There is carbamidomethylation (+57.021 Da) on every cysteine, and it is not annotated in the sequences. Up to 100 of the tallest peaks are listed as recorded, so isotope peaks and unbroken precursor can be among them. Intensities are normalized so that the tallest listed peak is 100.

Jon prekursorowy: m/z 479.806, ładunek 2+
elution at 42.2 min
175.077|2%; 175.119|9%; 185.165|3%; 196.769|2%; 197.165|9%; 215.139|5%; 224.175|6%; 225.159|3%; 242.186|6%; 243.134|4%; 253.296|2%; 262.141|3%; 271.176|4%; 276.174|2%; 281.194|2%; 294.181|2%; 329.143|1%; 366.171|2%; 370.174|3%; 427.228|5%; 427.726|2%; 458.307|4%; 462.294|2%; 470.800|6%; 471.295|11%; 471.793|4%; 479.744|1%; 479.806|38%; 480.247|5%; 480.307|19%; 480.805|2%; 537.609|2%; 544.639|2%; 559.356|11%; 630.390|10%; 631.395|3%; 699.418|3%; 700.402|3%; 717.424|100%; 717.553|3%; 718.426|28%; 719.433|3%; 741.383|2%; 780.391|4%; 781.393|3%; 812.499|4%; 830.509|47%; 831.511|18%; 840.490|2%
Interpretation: KLSATAVLR
Certainty: 0.99
Modified residues: none | Molecular formula: C42H79N13O12 | Monoisotopic mass: 957.5971 Da | Intensity explained: 82% | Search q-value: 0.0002 | Precursor neutral mass: 957.597 Da
Identified fragments: y7 (717.424), y8 (830.509), precursor^2+ (479.806), y7 13C (718.426), precursor^2+ 13C (480.307), y8 13C (831.511), y5 (559.356), precursor-NH3^2+ (471.295), y6 (630.390), y1 (175.119), precursor-H2O^2+ (470.800), b2 (242.186), b2-H2O (224.175), y2-NH3 (271.176), y4 (458.307), precursor-NH3^2+ 13C (471.793), y8-H2O (812.499), y6 13C (631.395), y7-H2O (699.418), b2-NH3 (225.159), y7 13C2 (719.433), y7-NH3 (700.402), precursor^2+ 13C2 (480.805)

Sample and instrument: The sample was obtained from Aquifex aeolicus. Conditions of this sample: strain: VF5; material: cells; medium: SME mineral medium with H2/CO2 and thiosulfate; time: late exponential phase; extract: soluble fraction. Digestion: trypsin. Instrument: Q Exactive; fragmentation: HCD.